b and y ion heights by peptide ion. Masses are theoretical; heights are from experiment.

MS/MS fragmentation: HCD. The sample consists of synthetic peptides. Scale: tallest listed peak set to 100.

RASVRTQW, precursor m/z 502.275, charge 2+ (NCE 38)
205.097|60 [y(1)]
228.146|11 [b(2)]
285.677|59 [b(5)(2+)]
315.178|22 [b(3)]
333.156|9 [y(2)]
336.201|31 [b(6)(2+)]
400.230|60 [b(7)(2+)]
414.246|68 [b(4)]
434.203|6 [y(3)]
570.347|6 [b(5)]
671.395|22 [b(6)]
689.373|13 [y(5)]
776.405|66 [y(6)]
799.453|3 [b(7)]
847.442|100 [y(7)]

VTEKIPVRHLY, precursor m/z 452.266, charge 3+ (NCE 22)
182.081|16 [y(1)]
201.123|14 [b(2)]
295.165|7 [y(2)]
392.727|7 [y(6)(2+)]
432.224|2 [y(3)]
449.269|4 [y(7)(2+)]
458.261|1 [b(4)]
462.287|2 [b(8)(2+)]
513.316|11 [y(8)(2+)]
530.817|38 [b(9)(2+)]
571.345|4 [b(5)]
577.838|64 [y(9)(2+)]
587.359|39 [b(10)(2+)]
628.362|100 [y(10)(2+)]
687.394|1 [y(5)]
784.446|31 [y(6)]
897.531|4 [y(7)]

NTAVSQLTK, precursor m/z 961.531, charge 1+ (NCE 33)
216.098|100 [b(2)]
248.160|16 [y(2)]
287.135|63 [b(3)]
361.245|26 [y(3)]
386.203|51 [b(4)]
473.235|13 [b(5)]
576.335|70 [y(5)]
601.294|16 [b(6)]
675.404|22 [y(6)]
714.378|13 [b(7)]
746.441|13 [y(7)]

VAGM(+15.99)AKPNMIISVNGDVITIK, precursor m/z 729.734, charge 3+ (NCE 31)
147.113|29 [y(1)]
171.113|38 [b(2)]
228.134|16 [b(3)]
260.197|9 [y(2)]
361.245|46 [y(3)]
375.170|8 [b(4)]
393.202|5 [b(8)(2+)]
446.207|14 [b(5)]
458.723|39 [b(9)(2+)]
474.329|25 [y(4)]
515.265|20 [b(10)(2+)]
573.397|28 [y(5)]
574.302|13 [b(6)]
615.323|5 [b(12)(2+)]
688.424|7 [y(6)]
745.445|46 [y(7)]
750.389|4 [b(15)(2+)]
785.397|16 [b(8)]
857.437|5 [b(17)(2+)]
859.488|100 [y(8)]
916.438|95 [b(9)]
958.557|33 [y(9)]
1009.045|8 [y(19)(2+)]
1029.522|51 [b(10)]
1044.563|4 [y(20)(2+)]
1045.589|96 [y(10)]
1142.606|12 [b(11)]
1158.673|44 [y(11)]
1229.638|4 [b(12)]
1613.893|4 [y(15)]

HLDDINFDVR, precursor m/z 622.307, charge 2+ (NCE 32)
175.119|11 [y(1)]
251.150|54 [b(2)]
274.187|100 [y(2)]
366.177|6 [b(3)]
389.214|2 [y(3)]
481.204|12 [b(4)]
536.283|2 [y(4)]
594.288|6 [b(5)]
650.326|6 [y(5)]
708.331|3 [b(6)]
763.410|14 [y(6)]
855.400|1 [b(7)]
878.437|12 [y(7)]
970.427|14 [b(8)]
993.464|48 [y(8)]
1106.548|26 [y(9)]

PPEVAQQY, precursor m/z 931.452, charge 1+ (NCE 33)
182.081|6 [y(1)]
195.113|17 [b(2)]
310.140|13 [y(2)]
324.155|87 [b(3)]
423.224|100 [b(4)]
494.261|80 [b(5)]
608.304|3 [y(5)]
622.320|54 [b(6)]
750.378|29 [b(7)]
834.399|30 [y(7)]

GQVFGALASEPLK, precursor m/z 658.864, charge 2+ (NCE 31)
147.113|7 [y(1)]
186.087|100 [b(2)]
260.197|2 [y(2)]
285.156|37 [b(3)]
357.250|29 [y(3)]
432.224|2 [b(4)]
486.292|4 [y(4)]
516.790|1 [y(10)(2+)]
560.283|2 [b(6)]
573.324|12 [y(5)]
644.361|20 [y(6)]
757.445|16 [y(7)]
828.483|8 [y(8)]
885.504|44 [y(9)]
1032.572|46 [y(10)]
1131.641|17 [y(11)]

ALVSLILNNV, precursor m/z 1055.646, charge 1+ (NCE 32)
185.128|25 [b(2)]
284.197|22 [b(3)]
346.172|12 [y(3)]
371.229|40 [b(4)]
484.313|100 [b(5)]
597.397|65 [b(6)]
710.481|15 [b(7)]

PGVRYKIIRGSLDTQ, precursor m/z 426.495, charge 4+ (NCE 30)
147.076|23 [y(1)]
155.081|4 [b(2)]
248.124|2 [y(2)]
351.208|10 [b(6)(2+)]
407.750|9 [b(7)(2+)]
409.916|10 [b(11)(3+)]
410.251|8 [b(4)]
447.610|11 [b(12)(3+)]
464.292|1 [b(8)(2+)]
485.953|78 [b(13)(3+)]
519.635|16 [b(14)(3+)]
542.343|3 [b(9)(2+)]
614.370|11 [b(11)(2+)]
670.912|14 [b(12)(2+)]
701.409|6 [b(6)]
728.425|100 [b(13)(2+)]
778.949|2 [b(14)(2+)]

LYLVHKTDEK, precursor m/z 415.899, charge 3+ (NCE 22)
147.113|3 [y(1)]
276.155|23 [y(2)]
277.155|22 [b(2)]
310.666|1 [y(5)(2+)]
379.196|14 [y(6)(2+)]
390.239|2 [b(3)]
428.730|13 [y(7)(2+)]
485.272|100 [y(8)(2+)]
485.771|72 [b(8)(2+)]
492.230|3 [y(4)]
566.803|97 [y(9)(2+)]
620.325|4 [y(5)]
757.384|6 [y(6)]
856.452|2 [y(7)]

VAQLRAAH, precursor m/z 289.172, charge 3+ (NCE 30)
156.077|100 [y(1)]
171.113|2 [b(2)]
227.114|8 [y(2)]
284.172|5 [y(5)(2+)]
298.151|6 [y(3)]
348.201|9 [y(6)(2+)]
383.720|19 [y(7)(2+)]
454.252|9 [y(4)]
567.336|34 [y(5)]
695.395|9 [y(6)]

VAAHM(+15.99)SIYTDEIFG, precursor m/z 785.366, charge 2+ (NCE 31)
171.113|5 [b(2)]
223.108|90 [y(2)]
336.192|5 [y(3)]
363.684|2 [b(7)(2+)]
379.209|9 [b(4)]
445.215|8 [b(8)(2+)]
495.739|8 [b(9)(2+)]
526.244|15 [b(5)]
553.253|42 [b(10)(2+)]
613.276|15 [b(6)]
617.774|17 [b(11)(2+)]
726.360|58 [b(7)]
889.424|43 [b(8)]
990.471|10 [b(9)]
1105.498|36 [b(10)]
1234.541|100 [b(11)]
1347.625|21 [b(12)]

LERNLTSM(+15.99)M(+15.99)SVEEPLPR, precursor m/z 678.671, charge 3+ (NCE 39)
175.119|15 [y(1)]
241.658|3 [y(4)(2+)]
243.134|3 [b(2)]
272.172|28 [y(2)]
385.256|4 [y(3)]
399.235|8 [b(3)]
407.725|2 [b(7)(2+)]
481.242|3 [b(8)(2+)]
482.309|100 [y(4)]
513.278|16 [b(4)]
611.351|28 [y(5)]
626.362|13 [b(5)]
727.410|20 [b(6)]
740.394|63 [y(6)]
814.442|16 [b(7)]
839.462|24 [y(7)]
926.494|26 [y(8)]
961.477|12 [b(8)]
1073.530|2 [y(9)]